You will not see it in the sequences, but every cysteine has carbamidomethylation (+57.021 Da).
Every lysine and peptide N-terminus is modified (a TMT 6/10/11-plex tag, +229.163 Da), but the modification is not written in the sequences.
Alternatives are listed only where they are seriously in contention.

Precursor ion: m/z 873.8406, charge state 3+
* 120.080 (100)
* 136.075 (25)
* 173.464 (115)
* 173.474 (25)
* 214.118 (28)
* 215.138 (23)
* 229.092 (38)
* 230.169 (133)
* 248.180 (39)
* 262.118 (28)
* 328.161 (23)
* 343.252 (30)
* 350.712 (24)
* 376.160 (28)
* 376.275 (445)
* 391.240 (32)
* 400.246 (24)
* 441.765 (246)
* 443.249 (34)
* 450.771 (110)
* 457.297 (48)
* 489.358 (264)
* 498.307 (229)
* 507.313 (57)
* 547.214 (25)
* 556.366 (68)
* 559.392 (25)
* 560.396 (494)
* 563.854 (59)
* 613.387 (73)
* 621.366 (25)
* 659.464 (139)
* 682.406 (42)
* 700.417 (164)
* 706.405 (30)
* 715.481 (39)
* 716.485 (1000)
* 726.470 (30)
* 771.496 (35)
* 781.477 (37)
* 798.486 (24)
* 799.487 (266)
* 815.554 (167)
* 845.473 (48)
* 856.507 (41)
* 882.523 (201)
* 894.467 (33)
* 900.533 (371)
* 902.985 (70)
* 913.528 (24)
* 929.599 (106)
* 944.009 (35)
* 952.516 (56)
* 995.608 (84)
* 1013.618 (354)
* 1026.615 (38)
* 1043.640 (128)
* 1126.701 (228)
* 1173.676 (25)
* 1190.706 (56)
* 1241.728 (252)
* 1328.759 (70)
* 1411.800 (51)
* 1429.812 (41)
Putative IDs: {"LNVGSVTLLDSTFNNVGVAIK": "99%"}
Theoretical neutral mass: 2618.5049 Da; Precursor mass error: -1.9 ppm; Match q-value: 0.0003; Source protein: Exo-beta-1,3-glucanase-like protein (CTHT_0043120, G0SAQ5); Protein positions: 207-227; Measured neutral mass: 2618.500 Da
Peak identities: 376.275 y1, 489.358 y2, 560.396 y3, 659.464 y4, 716.485 y5, 815.554 y6, 929.599 y7, 1043.640 y8, 1190.706 y9, 343.252 b1, 457.297 b2, 556.366 b3, 613.387 b4, 700.417 b5, 799.487 b6, 900.533 b7, 1013.618 b8, 1126.701 b9, 1241.728 b10, 1328.759 b11, 1429.812 b12, 1026.615 y8-NH3, 1173.676 y9-NH3, 682.406 b5-H2O, 781.477 b6-H2O, 882.523 b7-H2O, 995.608 b8-H2O, 1411.800 b12-H2O, 771.496 a6, 214.118 int NV, 215.138 int TL, 229.092 int NN, 262.118 int FN, 328.161 int NNV, 376.160 int FNN, 443.249 int TLLD, 120.080 immonium F, 230.169 whole tag

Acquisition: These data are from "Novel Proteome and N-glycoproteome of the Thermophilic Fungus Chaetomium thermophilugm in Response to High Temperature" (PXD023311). Origin (species): Thermochaetoides thermophila. Sample details: strain: CGMCC 3.17990; material: mycelium; medium: CCM medium; time: 3 days growth; temperature: 30, 50 and 55 °C mixed in one TMT set; fraction: 6. Proteins were digested with trypsin. The measurements used Q Exactive Plus as the mass spectrometer and HCD for fragmentation.